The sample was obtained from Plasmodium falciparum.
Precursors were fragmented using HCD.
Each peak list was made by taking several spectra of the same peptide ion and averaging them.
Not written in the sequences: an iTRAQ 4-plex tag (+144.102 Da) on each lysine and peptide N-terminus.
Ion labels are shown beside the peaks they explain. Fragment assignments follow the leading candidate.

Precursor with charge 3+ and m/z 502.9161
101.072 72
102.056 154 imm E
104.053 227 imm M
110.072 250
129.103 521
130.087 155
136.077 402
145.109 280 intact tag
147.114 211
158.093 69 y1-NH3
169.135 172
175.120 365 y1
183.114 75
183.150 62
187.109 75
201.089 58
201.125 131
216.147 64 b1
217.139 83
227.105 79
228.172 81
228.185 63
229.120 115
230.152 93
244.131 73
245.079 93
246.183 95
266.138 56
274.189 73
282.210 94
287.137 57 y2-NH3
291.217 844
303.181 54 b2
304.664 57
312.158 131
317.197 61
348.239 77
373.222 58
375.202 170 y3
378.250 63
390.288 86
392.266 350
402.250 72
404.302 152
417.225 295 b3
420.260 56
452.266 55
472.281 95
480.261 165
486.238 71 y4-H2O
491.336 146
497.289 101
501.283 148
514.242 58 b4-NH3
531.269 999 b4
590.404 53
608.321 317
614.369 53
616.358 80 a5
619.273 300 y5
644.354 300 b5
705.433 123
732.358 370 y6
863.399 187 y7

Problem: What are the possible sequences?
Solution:
- ASNNLMLDEAER 0.99

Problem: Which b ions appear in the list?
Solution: b1, b2, b3, b4 and b5.